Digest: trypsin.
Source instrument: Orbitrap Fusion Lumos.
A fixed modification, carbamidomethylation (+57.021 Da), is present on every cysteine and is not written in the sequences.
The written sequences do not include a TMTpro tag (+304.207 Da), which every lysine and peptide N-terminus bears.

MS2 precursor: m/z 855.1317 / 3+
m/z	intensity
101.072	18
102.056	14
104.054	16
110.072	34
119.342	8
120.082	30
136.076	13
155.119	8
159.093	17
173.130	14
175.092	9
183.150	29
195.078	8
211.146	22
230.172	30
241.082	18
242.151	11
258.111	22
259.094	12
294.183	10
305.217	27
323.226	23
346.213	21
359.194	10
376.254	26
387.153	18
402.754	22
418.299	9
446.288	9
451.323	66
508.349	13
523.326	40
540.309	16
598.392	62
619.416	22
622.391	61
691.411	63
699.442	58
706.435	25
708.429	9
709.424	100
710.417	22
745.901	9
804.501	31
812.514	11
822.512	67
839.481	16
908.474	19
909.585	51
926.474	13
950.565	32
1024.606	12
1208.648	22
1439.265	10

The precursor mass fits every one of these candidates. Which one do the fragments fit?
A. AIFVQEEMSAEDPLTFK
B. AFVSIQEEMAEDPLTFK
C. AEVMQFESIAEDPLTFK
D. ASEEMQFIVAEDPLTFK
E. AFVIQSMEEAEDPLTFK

AFVSIQEEMAEDPLTFK (B). Compare the matched b and y ions: 7 for A, 13 for B, 7 for C, 7 for D and 10 for E.

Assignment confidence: very high
Explained peaks: 451.32 y1, 598.39 y2, 699.44 y3, 812.51 y4, 909.59 y5, 1024.61 y6, 376.25 b1, 523.33 b2, 622.39 b3, 709.42 b4, 822.51 b5, 950.57 b6, 1208.65 b8, 446.29 y5-H2O++, 691.41 b4-H2O, 804.50 b5-H2O, 183.15 int(PL-CO), 211.15 int(PL), 241.08 int(EE-H2O), 242.15 int(IQ), 258.11 int(QE), 259.09 int(EE), 387.15 int(QEE), 101.07 imm Q, 102.06 imm E, 104.05 imm M, 120.08 imm F, 305.22 cleaved tag